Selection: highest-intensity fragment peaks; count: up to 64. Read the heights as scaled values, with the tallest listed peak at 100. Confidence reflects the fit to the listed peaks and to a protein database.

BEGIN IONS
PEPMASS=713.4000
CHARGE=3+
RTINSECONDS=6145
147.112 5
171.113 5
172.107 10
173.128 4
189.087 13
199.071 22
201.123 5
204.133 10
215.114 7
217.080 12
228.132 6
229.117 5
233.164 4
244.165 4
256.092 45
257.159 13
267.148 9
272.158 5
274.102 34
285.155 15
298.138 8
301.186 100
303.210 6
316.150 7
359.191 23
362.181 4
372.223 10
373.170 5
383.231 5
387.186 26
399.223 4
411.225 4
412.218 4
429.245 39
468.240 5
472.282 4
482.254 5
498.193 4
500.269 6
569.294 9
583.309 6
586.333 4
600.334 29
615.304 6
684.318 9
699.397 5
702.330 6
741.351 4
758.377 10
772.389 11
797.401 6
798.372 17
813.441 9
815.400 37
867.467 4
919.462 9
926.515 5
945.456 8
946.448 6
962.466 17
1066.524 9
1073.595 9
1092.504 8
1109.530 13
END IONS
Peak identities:
147.11,y1
600.33,y5
699.40,y6
813.44,y7
926.52,y8
1073.60,y9
285.16,b2
867.47,b8
583.31,y5-NH3
267.15,b2-H2O
468.24,b4-NH3
257.16,a2
Best candidate: [+57.0215]-NLISPDLGVVFLNVPENLK - unlikely
Precursor neutral mass: 2137.178 Da

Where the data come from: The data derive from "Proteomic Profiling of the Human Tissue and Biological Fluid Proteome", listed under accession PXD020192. The sample material stems from Homo sapiens. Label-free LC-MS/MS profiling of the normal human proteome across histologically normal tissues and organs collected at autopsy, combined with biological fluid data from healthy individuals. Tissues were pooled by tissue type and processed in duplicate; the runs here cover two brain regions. Experimental condition: material: medulla oblongata; clinical group: normal. Proteolysis: trypsin. Fragment spectra were generated by HCD and measured on Q Exactive HF.